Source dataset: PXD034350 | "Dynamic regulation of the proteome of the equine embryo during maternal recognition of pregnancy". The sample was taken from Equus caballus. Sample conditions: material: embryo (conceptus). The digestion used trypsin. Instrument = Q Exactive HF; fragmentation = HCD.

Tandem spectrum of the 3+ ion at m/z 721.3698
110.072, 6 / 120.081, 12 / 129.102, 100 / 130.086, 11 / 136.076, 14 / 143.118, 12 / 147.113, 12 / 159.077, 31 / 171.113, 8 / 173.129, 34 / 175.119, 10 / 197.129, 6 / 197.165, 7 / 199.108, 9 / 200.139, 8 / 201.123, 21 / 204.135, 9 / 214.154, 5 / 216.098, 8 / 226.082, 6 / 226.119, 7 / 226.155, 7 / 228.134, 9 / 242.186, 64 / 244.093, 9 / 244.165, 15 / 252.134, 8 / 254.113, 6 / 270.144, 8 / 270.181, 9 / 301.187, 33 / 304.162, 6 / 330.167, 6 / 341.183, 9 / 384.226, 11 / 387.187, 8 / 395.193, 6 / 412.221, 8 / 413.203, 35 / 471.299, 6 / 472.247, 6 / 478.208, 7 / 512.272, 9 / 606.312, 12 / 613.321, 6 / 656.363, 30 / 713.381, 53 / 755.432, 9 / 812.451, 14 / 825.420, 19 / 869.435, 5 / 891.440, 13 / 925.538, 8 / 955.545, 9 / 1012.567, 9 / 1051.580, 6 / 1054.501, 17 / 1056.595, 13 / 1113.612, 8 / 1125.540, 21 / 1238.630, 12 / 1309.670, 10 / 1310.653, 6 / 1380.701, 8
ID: (+57.02)-VINEPTAAALAYGLDKSEDK - 0.70
Precursor neutral mass: 2161.088 Da
Fragment assignments: 129.102 a1, 130.086 y1-NH3, 136.076 imm Y, 147.113 y1, 242.186 a2, 252.134 internal-PTA-H2O, 270.144 internal-PTA, 270.181 b2, 341.183 internal-PTAA, 384.226 b3, 412.221 internal-PTAAA, 478.208 y4, 606.312 y5, 825.420 y16 2+, 891.440 y8, 1054.501 y9, 1125.540 y10, 1238.630 y11, 1309.670 y12, 1310.653 b13-H2O, 1380.701 y13